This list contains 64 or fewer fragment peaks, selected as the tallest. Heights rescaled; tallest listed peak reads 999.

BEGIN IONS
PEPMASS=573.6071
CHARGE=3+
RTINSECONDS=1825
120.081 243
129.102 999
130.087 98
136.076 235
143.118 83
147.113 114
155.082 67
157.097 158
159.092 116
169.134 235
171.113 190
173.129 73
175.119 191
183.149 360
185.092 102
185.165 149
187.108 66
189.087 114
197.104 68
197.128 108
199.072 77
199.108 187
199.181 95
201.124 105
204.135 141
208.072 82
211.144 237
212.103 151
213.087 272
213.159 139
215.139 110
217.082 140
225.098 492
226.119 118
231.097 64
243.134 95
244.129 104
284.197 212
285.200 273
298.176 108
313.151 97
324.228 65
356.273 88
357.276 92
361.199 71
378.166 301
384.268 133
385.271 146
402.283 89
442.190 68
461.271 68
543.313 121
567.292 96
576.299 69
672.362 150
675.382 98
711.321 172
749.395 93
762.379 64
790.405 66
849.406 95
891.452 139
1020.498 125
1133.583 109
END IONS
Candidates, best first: {"TPVPNTEMSWDKEGK": "99%"}
Mods: none
Elemental formula: C74H115N19O26S
Theoretical neutral mass: 1717.7981 Da
Error: +0.8 ppm
Matched intensity: 26%
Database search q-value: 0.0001
Protein: Serine beta-lactamase-like protein LACTB, mitochondrial (Lactb, Q9EP89)
Protein positions: 449-463
Residues the ladder does not order: T1-P2, P4-M8, K12-E13
Assigned peaks: 129.102 = y1-H2O | 130.087 = y1-NH3 | 147.113 = y1 | 159.092 = W immonium | 171.113 = a2 | 187.108 = y2-NH3 | 199.108 = b2 | 204.135 = y2 | 298.176 = b3 | 461.271 = y4 | 576.299 = y5 | 711.321 = y12²⁺ | 762.379 = y6 | 849.406 = y7

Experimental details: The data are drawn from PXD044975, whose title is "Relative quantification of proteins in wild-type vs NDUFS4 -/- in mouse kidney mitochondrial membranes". The biological material was derived from Mus musculus. The sample: material: kidney mitochondrial membranes; genotype: Ndufs4 knockout (-/-); health: Leigh syndrome model; time: age 4-5 weeks. Digestion enzyme: trypsin. The spectra come from Q Exactive HF, and fragmentation was by HCD.